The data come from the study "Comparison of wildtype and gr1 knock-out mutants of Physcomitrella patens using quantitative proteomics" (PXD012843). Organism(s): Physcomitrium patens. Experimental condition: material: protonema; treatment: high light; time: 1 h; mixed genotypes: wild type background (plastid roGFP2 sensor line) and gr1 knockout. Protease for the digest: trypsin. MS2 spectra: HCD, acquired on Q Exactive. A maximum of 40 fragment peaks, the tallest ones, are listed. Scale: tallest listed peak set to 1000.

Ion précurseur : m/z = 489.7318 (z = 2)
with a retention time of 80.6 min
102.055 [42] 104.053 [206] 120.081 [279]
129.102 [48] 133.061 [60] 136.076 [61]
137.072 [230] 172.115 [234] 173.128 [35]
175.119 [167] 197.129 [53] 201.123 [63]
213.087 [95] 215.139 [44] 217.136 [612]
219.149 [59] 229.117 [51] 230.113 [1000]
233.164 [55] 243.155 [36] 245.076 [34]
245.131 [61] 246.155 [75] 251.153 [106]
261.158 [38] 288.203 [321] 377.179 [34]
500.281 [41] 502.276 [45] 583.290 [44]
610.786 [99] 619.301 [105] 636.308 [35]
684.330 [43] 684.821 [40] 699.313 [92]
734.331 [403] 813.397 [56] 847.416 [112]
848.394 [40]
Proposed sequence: MIDESDLR
Match probability: 0.98
Chemical formula: C39H67N11O16S
Theoretical neutral mass: 977.4488 Da
Precursor mass error: +0.3 ppm
Bonds covered: 5 of 7
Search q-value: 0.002
Neutral mass: 977.449 Da
Order taken from the database: E4-D6
Peak labels:
imm. E	102.055
imm. M	104.053
y1	175.119
a2	217.136
b2	245.131
y2	288.203
y5	619.301
y6	734.331
y7	847.416